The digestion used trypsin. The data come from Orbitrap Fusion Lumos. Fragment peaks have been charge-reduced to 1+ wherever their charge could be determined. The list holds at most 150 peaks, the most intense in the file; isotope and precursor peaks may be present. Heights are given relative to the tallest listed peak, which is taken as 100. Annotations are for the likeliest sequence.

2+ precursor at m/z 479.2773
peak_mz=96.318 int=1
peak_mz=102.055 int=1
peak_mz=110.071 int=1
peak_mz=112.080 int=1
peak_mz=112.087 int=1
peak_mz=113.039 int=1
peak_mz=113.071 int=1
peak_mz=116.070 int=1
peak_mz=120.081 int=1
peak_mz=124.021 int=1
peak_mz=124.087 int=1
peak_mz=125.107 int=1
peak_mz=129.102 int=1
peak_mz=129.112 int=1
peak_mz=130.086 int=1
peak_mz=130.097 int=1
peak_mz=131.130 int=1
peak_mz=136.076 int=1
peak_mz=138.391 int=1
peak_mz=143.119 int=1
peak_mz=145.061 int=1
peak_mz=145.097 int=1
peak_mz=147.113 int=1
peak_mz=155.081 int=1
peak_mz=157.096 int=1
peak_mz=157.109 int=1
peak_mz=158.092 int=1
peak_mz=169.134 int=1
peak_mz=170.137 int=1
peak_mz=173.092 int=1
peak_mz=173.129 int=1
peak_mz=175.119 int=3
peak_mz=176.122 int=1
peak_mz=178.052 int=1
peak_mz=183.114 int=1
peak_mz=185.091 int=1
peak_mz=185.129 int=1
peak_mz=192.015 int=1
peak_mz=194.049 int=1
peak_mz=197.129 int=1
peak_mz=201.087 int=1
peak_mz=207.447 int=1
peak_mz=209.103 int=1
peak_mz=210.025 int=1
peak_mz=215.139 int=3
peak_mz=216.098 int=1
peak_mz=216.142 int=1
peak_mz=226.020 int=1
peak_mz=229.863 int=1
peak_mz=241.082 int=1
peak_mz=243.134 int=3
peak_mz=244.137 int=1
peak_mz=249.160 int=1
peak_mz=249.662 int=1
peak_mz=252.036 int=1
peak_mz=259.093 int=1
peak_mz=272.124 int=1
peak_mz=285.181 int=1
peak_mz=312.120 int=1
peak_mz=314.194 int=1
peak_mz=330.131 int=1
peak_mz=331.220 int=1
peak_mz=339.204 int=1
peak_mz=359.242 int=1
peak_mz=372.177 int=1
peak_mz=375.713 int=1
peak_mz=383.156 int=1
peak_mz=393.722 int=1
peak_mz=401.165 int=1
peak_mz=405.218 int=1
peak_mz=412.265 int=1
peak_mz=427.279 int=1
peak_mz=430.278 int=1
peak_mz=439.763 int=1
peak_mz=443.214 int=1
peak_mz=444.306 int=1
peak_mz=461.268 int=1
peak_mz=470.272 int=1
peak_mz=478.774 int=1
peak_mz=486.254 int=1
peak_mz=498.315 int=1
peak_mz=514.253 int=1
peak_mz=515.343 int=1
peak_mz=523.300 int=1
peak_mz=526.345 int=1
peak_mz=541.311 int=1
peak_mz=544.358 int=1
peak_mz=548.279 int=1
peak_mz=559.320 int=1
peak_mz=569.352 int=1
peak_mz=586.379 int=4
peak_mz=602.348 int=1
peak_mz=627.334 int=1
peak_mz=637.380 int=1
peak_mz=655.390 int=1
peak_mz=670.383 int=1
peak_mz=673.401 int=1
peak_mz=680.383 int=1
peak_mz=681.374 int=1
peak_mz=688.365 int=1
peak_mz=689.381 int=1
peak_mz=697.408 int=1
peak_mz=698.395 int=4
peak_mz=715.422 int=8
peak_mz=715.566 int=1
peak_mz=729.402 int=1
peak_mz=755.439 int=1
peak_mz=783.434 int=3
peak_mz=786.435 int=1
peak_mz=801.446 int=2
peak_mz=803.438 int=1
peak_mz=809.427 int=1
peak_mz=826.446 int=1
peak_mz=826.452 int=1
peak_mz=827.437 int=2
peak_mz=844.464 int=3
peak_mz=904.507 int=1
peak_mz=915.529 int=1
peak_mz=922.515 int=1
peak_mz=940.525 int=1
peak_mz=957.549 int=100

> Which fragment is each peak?
175.119 [y1], 331.220 [y2], 444.306 [y3], 515.343 [y4], 586.379 [y5], 715.422 [y6], 844.464 [y7], 243.134 [b2], 372.177 [b3], 443.214 [b4], 514.253 [b5], 627.334 [b6], 783.434 [b7], 157.109 [y1-H2O], 158.092 [y1-NH3], 314.194 [y2-NH3], 427.279 [y3-NH3], 498.315 [y4-NH3], 249.662 [y4-NH3++], 569.352 [y5-NH3], 285.181 [y5-NH3++], 697.408 [y6-H2O], 698.395 [y6-NH3], 826.452 [y7-H2O], 827.437 [y7-NH3], 215.139 [a2], 486.254 [a5], 755.439 [a7], 470.272 [precursor-H2O++], 957.549 [precursor], 272.124 [internal EAA], 312.120 [internal EEA-H2O], 330.131 [internal EEA], 401.165 [internal EEAA], 412.265 [internal AALR], 102.055 [immonium E], 112.087 [immonium R-NH3], 129.112 [immonium R], 176.122 [y1 isotope], 216.142 [a2 isotope], 244.137 [b2 isotope]

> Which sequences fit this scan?
LEEAALRR
Certainty: almost certain, 99%